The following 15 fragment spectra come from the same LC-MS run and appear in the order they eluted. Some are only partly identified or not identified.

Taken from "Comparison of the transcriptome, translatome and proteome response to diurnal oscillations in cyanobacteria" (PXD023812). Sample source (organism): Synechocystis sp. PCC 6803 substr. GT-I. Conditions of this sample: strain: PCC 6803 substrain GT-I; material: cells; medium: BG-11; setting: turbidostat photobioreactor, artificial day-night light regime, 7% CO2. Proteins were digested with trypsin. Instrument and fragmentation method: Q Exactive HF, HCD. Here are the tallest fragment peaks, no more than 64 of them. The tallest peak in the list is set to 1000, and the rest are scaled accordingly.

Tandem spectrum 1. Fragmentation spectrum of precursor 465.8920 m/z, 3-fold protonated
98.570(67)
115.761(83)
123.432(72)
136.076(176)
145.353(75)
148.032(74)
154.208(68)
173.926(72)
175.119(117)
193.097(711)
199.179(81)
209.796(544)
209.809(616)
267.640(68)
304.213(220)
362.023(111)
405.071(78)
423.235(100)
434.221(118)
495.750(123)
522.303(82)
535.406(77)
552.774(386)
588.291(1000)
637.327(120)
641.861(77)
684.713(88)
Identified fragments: 588.291 y10++, 193.097 a2, 552.774 y9++, 136.076 imm(Y), 495.750 y8++, 175.119 y1
Best match: GYANSDRSQLER
Confidence: probable, 90%
Not ruled out: none close

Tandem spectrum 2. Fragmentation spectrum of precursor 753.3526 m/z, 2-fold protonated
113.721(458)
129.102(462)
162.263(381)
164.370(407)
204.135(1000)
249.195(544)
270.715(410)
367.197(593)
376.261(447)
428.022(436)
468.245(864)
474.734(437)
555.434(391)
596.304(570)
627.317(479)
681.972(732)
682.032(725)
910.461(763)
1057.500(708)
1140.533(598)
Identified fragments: 204.135 y2, 468.245 y4, 910.461 y8, 1057.500 y9, 1140.533 y10-CH4SO, 367.197 y3, 596.304 y5, 129.102 y1-H2O
Best match: TSIM[+15.9949]M[+15.9949]NTVQTYGK
Confidence: secure, 99%
Not ruled out: none close

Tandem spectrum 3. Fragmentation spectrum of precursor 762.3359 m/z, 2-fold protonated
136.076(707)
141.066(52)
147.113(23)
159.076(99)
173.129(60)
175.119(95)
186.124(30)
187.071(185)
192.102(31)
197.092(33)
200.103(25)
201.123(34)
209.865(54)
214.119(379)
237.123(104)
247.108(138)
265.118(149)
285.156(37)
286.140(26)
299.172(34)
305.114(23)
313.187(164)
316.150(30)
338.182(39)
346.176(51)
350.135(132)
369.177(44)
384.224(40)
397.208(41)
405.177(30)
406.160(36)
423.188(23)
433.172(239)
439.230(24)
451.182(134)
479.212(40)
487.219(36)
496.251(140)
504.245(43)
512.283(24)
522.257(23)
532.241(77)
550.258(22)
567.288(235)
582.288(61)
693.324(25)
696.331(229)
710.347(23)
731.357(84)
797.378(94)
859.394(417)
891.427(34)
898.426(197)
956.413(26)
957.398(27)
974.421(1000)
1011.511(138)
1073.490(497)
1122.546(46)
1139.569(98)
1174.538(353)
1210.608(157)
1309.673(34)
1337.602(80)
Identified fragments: 974.421 y8, 136.076 imm(Y), 1073.490 y9, 859.394 y7, 1174.538 y10, 433.172 b4-H2O, 567.288 y5, 696.331 y6, 187.071 b2, 265.118 int(YT), 496.251 y4, 247.108 int(YT-H2O), 451.182 b4, 350.135 b3, 237.123 int(YT-CO), 159.076 a2, 175.119 y1, 1337.602 y11, 532.241 b5-H2O, 173.129 int(TV-CO), 479.212 int(YTVD), 338.182 y2, 201.123 int(TV), 316.150 int(TVD), 956.413 y8-H2O, 439.230 y3, 423.188 a4
Best match: GEYTVDYEAGTYR
Confidence: secure, 99%
Not ruled out: none close
Looks chimeric with: VNVAQLTSQGQSYK (2+, m/z 761.90): 147.113 y1, 214.119 b2, 313.187 b3, 384.224 b4, 397.208 y3, 512.283 b5, 582.288 y5, 710.347 y6, 797.378 y7, 898.426 y8, 1011.511 y9, 1139.569 y10, 1210.608 y11, 1309.673 y12

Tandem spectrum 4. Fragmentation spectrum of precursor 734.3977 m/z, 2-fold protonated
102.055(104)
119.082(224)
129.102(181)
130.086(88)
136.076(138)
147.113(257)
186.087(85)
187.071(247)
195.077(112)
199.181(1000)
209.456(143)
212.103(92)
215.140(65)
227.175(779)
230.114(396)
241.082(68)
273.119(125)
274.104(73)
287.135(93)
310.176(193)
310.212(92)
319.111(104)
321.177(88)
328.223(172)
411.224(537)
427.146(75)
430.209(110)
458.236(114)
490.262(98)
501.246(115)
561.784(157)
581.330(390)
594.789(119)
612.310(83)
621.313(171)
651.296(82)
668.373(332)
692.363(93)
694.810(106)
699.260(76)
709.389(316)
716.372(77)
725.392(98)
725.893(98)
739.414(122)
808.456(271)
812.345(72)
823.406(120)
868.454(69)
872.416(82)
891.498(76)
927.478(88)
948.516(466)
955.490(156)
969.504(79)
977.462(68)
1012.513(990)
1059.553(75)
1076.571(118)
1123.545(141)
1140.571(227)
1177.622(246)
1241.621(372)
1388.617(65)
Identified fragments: 199.181 a2, 1012.513 y9, 227.175 b2, 411.224 y3, 948.516 y9-CH4SO, 230.114 int(TQ), 581.330 y5, 1241.621 y11, 709.389 y6, 808.456 y7, 147.113 y1, 1177.622 y11-CH4SO, 1140.571 y10, 310.176 y2, 129.102 y1-H2O, 328.223 b3, 621.313 y11++, 561.784 y10-H2O++, 955.490 y8, 1123.545 y10-NH3, 136.076 imm(Y), 1076.571 y10-CH4SO, 725.893 prec-H2O++ isotope, 725.392 prec-H2O++, 287.135 int(TQG), 692.363 y6-NH3, 212.103 int(TQ-H2O), 310.212 b3-H2O, 130.086 y1-NH3, 186.087 int(QG), 612.310 y11-H2O++, 891.498 y8-CH4SO, 215.140 int(LT)
Best match: LLTQGM[+15.9949]VQGITYK
Confidence: secure, 99%
Not ruled out: none close

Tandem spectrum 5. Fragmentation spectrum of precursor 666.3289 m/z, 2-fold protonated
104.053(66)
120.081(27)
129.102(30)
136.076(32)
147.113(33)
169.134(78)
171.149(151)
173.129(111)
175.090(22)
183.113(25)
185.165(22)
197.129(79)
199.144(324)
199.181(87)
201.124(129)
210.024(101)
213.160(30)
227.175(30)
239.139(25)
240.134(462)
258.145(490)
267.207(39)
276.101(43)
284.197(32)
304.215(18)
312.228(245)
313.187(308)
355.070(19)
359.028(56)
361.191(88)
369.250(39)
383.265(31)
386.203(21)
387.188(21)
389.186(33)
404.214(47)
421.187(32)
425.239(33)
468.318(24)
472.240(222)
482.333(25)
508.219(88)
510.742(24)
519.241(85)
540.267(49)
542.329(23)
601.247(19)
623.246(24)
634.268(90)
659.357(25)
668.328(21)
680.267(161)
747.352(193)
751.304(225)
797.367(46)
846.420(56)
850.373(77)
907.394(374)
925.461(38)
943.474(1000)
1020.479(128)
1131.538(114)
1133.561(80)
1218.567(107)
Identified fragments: 943.474 y8, 258.145 b3, 240.134 b3-H2O, 472.240 y8++, 747.352 y6, 201.124 b2, 1131.538 y10, 173.129 a2, 1218.567 y11, 634.268 y5, 361.191 a4, 519.241 y4, 197.129 int(PV), 169.134 int(PV-CO), 104.053 imm(M), 846.420 y7, 540.267 int(PVLDD), 404.214 y3, 276.101 int(SGM), 925.461 y8-H2O, 389.186 b4, 147.113 y1, 425.239 int(PVLD), 213.160 int(VL), 129.102 y1-H2O, 183.113 b2-H2O, 185.165 int(VL-CO), 387.188 y3-NH3, 386.203 y3-H2O, 668.328 int(PVLDDQ)
Best match: ISGMPVLDDQEK
Confidence: secure, 99%
Not ruled out: none close
Looks chimeric with: VVLIGVAGDSGC[+57.0215]GK (2+, m/z 666.35): 199.144 b2, 312.228 b3, 421.187 y4, 482.333 b5, 508.219 y5, 623.246 y6, 680.267 y7, 751.304 y8, 850.373 y9, 907.394 y10, 1020.479 y11, 1133.561 y12

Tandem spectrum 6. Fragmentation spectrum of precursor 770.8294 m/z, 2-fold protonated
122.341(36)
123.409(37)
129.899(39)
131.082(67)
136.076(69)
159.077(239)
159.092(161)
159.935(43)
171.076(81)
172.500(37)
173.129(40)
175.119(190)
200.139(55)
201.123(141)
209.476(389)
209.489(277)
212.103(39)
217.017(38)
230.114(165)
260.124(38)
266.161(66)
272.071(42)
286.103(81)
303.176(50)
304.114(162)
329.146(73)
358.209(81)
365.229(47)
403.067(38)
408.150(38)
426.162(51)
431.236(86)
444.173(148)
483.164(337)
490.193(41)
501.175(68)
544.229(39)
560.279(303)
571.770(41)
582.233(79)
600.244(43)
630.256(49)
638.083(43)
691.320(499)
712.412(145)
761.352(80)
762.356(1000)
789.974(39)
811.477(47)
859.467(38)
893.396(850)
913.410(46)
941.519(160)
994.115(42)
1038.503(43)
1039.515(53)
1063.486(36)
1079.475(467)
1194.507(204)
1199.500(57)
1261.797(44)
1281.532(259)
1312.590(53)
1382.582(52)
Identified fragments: 762.356 y6, 893.396 y7, 691.320 y5, 1079.475 y8, 560.279 y4, 1281.532 y10, 159.077 b2, 1194.507 y9, 175.119 y1, 304.114 int(TSD), 159.092 imm(W), 444.173 b5-H2O, 431.236 y3, 286.103 int(TSD-H2O), 329.146 b4-H2O, 131.082 a2, 1382.582 y11, 303.176 y2, 630.256 b6-H2O, 490.193 int(TSDW), 260.124 b3
Best match: SATSDWMAMEQQR
Confidence: secure, 99%
Not ruled out: none close

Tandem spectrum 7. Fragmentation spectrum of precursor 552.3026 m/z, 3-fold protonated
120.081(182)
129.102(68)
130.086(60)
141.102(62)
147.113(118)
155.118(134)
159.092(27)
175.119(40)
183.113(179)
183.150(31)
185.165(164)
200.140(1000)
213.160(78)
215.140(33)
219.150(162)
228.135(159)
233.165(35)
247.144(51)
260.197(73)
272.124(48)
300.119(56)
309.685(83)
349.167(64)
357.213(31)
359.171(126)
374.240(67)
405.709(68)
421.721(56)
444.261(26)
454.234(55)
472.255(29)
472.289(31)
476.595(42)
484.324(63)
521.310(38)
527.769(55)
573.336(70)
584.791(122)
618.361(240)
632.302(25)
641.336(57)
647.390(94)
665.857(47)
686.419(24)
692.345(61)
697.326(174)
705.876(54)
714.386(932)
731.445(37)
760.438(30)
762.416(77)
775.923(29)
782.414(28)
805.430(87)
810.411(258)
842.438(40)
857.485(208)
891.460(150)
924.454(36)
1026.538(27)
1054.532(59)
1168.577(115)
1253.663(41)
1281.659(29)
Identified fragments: 200.140 a2, 714.386 y13++, 618.361 y5, 120.081 imm(F), 228.135 b2, 359.171 int(PFN), 147.113 y1, 309.685 y5++, 762.416 y14-NH3++, 260.197 y2, 129.102 y1-H2O, 374.240 y3, 130.086 y1-NH3, 641.336 b12++, 705.876 y13-NH3++, 665.857 y12++, 476.595 y13+++, 1253.663 a12, 521.310 y4, 731.445 y6, 924.454 b9, 357.213 y3-NH3, 472.255 int(LPFN), 1281.659 b12
Best match: NLPGREAGELPFNIK
Confidence: secure, 99%
Not ruled out: none close

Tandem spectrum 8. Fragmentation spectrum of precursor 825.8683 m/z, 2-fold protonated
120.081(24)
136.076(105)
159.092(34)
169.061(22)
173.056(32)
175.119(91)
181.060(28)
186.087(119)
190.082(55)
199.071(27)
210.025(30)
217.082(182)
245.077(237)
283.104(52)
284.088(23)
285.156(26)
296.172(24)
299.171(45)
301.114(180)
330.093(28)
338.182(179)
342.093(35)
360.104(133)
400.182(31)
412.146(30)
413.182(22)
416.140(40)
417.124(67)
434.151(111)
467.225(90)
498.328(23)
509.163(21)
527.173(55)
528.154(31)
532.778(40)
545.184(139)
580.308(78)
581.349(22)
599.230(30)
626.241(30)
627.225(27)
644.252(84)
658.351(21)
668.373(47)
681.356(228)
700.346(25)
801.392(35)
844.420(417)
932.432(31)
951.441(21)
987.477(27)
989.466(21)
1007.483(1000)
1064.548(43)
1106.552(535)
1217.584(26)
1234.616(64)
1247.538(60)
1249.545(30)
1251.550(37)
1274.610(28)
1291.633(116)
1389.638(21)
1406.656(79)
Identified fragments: 1007.483 y7, 1106.552 y8, 844.420 y6, 245.077 b2, 681.356 y5, 217.082 a2, 301.114 int(DGQ), 338.182 y2, 545.184 b5, 360.104 b3, 186.087 int(GQ), 1291.633 y10, 136.076 imm(Y), 175.119 y1, 467.225 y3, 644.252 b6, 1406.656 y11, 580.308 y4, 417.124 b4, 1234.616 y9, 527.173 b5-H2O, 342.093 b3-H2O, 173.056 int(DG), 400.182 int(DGQV), 528.154 b5-NH3, 626.241 b6-H2O, 1274.610 y10-NH3, 627.225 b6-NH3, 285.156 int(GQV), 1217.584 y9-NH3, 989.466 y7-H2O, 1389.638 y11-NH3
Best match: DEDGQVYYTLEYR
Confidence: secure, 99%
Not ruled out: none close

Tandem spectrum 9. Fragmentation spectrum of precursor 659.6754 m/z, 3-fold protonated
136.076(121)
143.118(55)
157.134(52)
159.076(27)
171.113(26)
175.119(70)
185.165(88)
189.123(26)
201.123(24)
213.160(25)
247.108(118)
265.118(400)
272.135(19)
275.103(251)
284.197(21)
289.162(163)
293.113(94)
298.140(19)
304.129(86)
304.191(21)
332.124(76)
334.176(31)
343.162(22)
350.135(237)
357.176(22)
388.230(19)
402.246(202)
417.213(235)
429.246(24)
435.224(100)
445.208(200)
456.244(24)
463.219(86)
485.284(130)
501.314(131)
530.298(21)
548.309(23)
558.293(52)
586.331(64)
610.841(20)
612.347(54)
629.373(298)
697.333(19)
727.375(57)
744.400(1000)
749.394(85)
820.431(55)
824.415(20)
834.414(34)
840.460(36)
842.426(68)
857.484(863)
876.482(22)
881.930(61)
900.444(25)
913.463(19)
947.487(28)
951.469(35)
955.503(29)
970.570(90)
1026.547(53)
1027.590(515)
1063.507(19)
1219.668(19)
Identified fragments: 485.284 y5, 136.076 imm(Y), 749.394 y7, 175.119 y1, 842.426 b8, 586.331 y6, 820.431 y8, 1026.547 b10, 951.469 y9, 955.503 b9, 824.415 b8-H2O, 388.230 y4
Best match: IPLTSQSDLAMAYTPGVGR
Confidence: favoured, 80%
Not ruled out: IPLTSQSDLAMAYTPVGGR - outside chance, 5%
The order of two neighbouring residues is in doubt.

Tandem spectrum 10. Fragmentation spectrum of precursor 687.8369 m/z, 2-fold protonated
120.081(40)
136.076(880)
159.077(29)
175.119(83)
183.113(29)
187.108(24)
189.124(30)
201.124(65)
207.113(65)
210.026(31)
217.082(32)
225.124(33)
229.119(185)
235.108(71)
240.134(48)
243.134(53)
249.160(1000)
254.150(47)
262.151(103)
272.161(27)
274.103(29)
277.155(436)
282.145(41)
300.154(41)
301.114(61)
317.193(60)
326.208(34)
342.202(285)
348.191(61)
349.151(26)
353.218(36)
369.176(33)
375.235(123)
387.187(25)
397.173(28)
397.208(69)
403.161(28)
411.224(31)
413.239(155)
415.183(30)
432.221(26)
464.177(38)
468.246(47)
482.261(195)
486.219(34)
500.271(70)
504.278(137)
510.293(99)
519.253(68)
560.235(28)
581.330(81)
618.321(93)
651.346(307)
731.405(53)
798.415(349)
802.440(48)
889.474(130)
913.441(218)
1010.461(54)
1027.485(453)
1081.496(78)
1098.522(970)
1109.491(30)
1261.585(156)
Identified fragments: 249.160 a2, 1098.522 y9, 136.076 imm(Y), 1027.485 y8, 277.155 b2, 798.415 y6, 651.346 y5, 913.441 y7, 1261.585 y10, 504.278 y4, 375.235 y3, 262.151 y2, 175.119 y1, 1081.496 y9-NH3, 235.108 int(YA), 201.124 int(LS), 207.113 int(YA-CO), 301.114 int(AND), 348.191 b3, 1010.461 y8-NH3, 243.134 int(EL), 120.081 imm(F), 464.177 int(YAND), 225.124 int(EL-H2O), 183.113 int(LS-H2O), 560.235 b5-NH3, 349.151 int(YAN)
Best match: LYANDFFELSR
Confidence: secure, 99%
Not ruled out: none close

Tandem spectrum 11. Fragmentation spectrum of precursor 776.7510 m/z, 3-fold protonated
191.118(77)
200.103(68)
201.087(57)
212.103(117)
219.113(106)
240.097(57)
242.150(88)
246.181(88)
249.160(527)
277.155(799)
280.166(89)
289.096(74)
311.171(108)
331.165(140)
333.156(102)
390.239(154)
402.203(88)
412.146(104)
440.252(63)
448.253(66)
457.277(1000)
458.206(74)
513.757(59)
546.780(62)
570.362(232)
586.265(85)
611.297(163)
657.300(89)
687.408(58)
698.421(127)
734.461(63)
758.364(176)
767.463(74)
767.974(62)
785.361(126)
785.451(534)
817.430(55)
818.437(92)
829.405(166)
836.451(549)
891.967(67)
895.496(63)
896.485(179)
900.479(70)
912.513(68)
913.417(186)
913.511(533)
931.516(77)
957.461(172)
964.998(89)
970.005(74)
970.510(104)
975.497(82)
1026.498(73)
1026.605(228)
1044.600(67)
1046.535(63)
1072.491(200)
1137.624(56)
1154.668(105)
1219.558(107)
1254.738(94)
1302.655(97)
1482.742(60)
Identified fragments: 457.277 y4, 277.155 b2, 785.451 y7, 913.511 y8, 249.160 a2, 570.362 y5, 896.485 y8-NH3, 390.239 b3, 698.421 y6, 212.103 int(PN), 311.171 int(PNV), 970.510 y18++ isotope, 1302.655 b12, 246.181 y2, 242.150 int(QL), 586.265 int(PSIC[+57.0215]GA), 975.497 b9, 458.206 int(PSIC[+57.0215]), 970.005 y18++, 289.096 int(C[+57.0215]GA), 200.103 int(AQ), 448.253 y8-H2O++, 1046.535 b10, 895.496 y8-H2O, 440.252 y4-NH3, 687.408 b6, 1137.624 y10-NH3
Best match: YLLPSIC[+57.0215]GAAQQLQSQLPNVK
Confidence: secure, 99%
Not ruled out: none close

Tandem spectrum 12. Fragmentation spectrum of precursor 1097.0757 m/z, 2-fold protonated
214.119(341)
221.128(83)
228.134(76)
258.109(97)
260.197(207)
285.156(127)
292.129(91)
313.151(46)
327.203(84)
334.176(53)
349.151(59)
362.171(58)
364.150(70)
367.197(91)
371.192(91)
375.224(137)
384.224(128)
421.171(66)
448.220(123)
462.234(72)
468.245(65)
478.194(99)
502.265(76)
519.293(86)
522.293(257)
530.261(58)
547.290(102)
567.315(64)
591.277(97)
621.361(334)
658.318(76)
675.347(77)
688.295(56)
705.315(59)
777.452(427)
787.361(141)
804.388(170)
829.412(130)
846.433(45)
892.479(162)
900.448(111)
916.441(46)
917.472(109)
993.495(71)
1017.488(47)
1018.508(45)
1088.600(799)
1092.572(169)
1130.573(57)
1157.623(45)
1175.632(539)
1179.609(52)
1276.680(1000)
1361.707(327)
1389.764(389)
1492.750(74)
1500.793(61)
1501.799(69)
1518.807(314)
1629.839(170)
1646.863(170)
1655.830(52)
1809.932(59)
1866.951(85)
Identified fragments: 1276.680 y12, 1088.600 y10, 1175.632 y11, 777.452 y7, 1389.764 y13, 214.119 b2, 621.361 y5, 1518.807 y14, 522.293 y4, 260.197 y2, 1646.863 y15, 1629.839 y15-NH3, 804.388 b7, 892.479 y8, 787.361 b7-NH3, 375.224 y3, 384.224 b4, 285.156 int(NLG), 448.220 int(NLGY), 900.448 b8-NH3, 917.472 b8, 547.290 b5, 478.194 int(GYQE), 258.109 int(QE), 371.192 int(QEI), 292.129 int(YQ), 367.197 b4-NH3, 519.293 a5, 1866.951 y17, 327.203 b3, 675.347 b6, 228.134 int(NL), 658.318 b6-NH3, 462.234 int(LGYQ), 1501.799 y14-H2O isotope, 421.171 int(YQE), 468.245 int(PVDGV), 567.315 int(PVDGVV), 1500.793 y14-H2O, 349.151 int(GYQ), 1809.932 y16, 530.261 b5-NH3, 362.171 int(VFD), 334.176 int(LGY), 1157.623 y11-H2O
Best match: VNLGYQEITSPVDGVVFDLK
Confidence: secure, 99%
Not ruled out: none close

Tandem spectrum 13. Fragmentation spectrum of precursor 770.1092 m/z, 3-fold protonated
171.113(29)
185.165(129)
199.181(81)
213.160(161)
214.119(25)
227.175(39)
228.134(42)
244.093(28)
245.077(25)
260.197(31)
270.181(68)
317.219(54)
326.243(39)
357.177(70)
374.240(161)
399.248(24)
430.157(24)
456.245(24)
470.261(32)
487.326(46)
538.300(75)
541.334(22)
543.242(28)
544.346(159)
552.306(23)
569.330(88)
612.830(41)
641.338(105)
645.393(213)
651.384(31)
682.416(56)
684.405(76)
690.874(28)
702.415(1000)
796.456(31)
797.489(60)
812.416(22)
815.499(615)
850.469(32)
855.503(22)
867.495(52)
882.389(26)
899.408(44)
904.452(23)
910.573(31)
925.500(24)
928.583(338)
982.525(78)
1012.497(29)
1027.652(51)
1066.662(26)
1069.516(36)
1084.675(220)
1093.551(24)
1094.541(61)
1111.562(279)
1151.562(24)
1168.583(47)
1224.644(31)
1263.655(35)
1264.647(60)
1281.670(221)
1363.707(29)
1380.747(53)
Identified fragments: 702.415 y8, 815.499 y9, 928.583 y10, 1111.562 b10, 1281.670 b12, 1084.675 y12, 645.393 y7, 213.160 b2, 374.240 y4, 544.346 y6, 185.165 a2, 569.330 b5, 199.181 int(LI-CO), 982.525 b9, 684.405 y8-H2O, 357.177 int(INE), 270.181 int(IGV), 1094.541 b10-NH3, 797.489 y9-H2O, 1264.647 b12-NH3, 682.416 b6, 317.219 y3, 1380.747 b13, 867.495 b8, 1027.652 y11, 487.326 y5, 228.134 int(IN), 227.175 int(LI), 326.243 b3, 1263.655 b12-H2O, 850.469 b8-NH3, 470.261 int(INEL), 260.197 y2, 796.456 b7, 1224.644 b11, 910.573 y10-H2O, 1363.707 b13-NH3, 171.113 int(IG), 244.093 int(NE), 1066.662 y12-H2O, 245.077 int(DE), 399.248 y9-H2O++, 1093.551 b10-H2O, 430.157 int(NADE), 456.245 int(VINE), 552.306 b5-NH3, 541.334 a5
Best match: LVINELNADEIGVLIGTGIGGLK
Confidence: secure, 99%
Not ruled out: none close

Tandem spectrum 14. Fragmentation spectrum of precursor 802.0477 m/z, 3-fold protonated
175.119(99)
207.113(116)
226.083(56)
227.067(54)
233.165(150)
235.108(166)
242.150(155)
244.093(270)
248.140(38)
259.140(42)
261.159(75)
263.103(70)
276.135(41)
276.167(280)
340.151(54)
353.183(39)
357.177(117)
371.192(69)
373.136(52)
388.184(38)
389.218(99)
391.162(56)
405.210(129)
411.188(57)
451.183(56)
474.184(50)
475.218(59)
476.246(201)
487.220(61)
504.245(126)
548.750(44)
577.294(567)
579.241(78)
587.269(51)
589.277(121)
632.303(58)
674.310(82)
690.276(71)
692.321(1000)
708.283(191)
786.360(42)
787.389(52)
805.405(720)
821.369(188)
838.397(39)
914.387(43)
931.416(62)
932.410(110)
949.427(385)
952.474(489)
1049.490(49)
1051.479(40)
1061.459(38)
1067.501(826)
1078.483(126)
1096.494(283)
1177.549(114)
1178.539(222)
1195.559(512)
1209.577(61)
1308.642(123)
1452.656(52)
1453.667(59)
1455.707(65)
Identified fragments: 692.321 y6, 1067.501 y9, 805.405 y7, 577.294 y5, 1195.559 y10, 952.474 y8, 949.427 b8, 1096.494 b9, 276.167 y2, 244.093 int(DQ), 1178.539 y10-NH3, 476.246 y4, 708.283 b6, 821.369 b7, 235.108 b2, 242.150 int(LQ), 233.165 int(FL-CO), 405.210 y3, 504.245 int(FLQD), 1078.483 b9-H2O, 1308.642 y11, 589.277 y10-H2O++, 357.177 int(LQD), 207.113 a2, 1177.549 y10-H2O, 175.119 y1, 389.218 int(LQF), 674.310 y6-H2O, 579.241 b5, 261.159 int(FL), 690.276 b6-H2O, 263.103 int(DF), 371.192 int(QEL), 1455.707 y12, 931.416 b8-H2O, 1209.577 b10, 1453.667 b12 isotope, 391.162 int(QDF), 451.183 b4, 373.136 int(DQE), 1452.656 b12, 787.389 y7-H2O, 474.184 int(TDQE), 1049.490 y9-H2O, 259.140 y2-NH3, 276.135 int(QF), 353.183 int(QEL-H2O), 388.184 y3-NH3, 248.140 int(QF-CO)
Best match: YATDQELQFLQDFLDTAETR
Confidence: secure, 99%
Not ruled out: none close

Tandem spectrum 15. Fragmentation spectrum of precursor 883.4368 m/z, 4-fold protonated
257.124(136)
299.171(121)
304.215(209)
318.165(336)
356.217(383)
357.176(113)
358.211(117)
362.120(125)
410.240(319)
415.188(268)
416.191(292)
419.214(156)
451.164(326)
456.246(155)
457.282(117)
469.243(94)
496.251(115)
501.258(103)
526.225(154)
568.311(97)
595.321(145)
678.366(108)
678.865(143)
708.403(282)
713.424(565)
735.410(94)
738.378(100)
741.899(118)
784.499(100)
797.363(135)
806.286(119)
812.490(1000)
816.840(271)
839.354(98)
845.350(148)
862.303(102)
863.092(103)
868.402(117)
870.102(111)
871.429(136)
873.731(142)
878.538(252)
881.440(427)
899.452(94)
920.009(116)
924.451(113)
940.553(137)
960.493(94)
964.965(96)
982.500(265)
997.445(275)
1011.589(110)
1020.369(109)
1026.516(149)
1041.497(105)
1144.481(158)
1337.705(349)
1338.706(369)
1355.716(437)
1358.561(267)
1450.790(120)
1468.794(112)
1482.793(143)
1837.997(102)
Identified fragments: 812.490 b7, 713.424 b6, 1355.716 b12, 356.217 b3, 1338.706 b12-NH3, 1337.705 b12-H2O, 318.165 y3, 410.240 int(PAAVA), 419.214 y4, 940.553 b8, 257.124 int(GQA), 299.171 int(VQA), 1450.790 b13-H2O, 358.211 int(PFL), 457.282 int(PFLV), 1468.794 b13, 1011.589 b9, 1837.997 b17, 784.499 a7
Best match: LLEPFLVQADQTILGQAPAAVAEEEAEM[+15.9949]MTLGE
Confidence: uncertain, 50%
Not ruled out: LLEPFLVQADQTILGQAPAAVAEEEAEMM[+15.9949]TLGE - uncertain, 40%
The site of the modification is ambiguous.